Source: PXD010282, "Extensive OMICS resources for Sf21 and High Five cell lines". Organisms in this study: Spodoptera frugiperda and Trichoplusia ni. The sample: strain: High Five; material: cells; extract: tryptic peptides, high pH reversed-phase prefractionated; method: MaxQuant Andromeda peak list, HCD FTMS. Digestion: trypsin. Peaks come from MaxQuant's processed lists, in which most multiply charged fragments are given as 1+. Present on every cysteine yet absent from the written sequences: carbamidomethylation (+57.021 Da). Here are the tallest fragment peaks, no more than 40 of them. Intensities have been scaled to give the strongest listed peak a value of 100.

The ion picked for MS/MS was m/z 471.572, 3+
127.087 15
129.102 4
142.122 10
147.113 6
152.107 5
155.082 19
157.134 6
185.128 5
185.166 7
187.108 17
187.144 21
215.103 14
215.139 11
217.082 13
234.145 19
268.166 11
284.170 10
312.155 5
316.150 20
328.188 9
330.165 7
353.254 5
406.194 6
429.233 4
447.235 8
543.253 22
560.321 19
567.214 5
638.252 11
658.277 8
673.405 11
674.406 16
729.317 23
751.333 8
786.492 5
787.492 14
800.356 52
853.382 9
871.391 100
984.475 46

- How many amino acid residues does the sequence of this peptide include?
  It contains 14 residues.

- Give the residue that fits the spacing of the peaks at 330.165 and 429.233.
  Gap 99.068: valine (V), residue mass 99.068.

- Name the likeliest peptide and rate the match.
  LTDVIAAADHGDSK
Reliability: 0.99

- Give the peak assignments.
  129.102 → y1-18
147.113 → y1
157.134 → int. IA-28
185.128 → int. IA
187.108 → int. DV-28
187.144 → a2
215.103 → int. DV
215.139 → b2
217.082 → int. TD
234.145 → y2
312.155 → b3-18
316.150 → int. TDV
328.188 → int. DVI
330.165 → b3
406.194 → y4
429.233 → b4
543.253 → y5
658.277 → y6
729.317 → y7
800.356 → y8
853.382 → y9-18
871.391 → y9
984.475 → y10

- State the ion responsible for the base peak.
  You are looking at y9 at m/z 871.391, which corresponds to the last 9 residues (AAADHGDSK), charge 1+.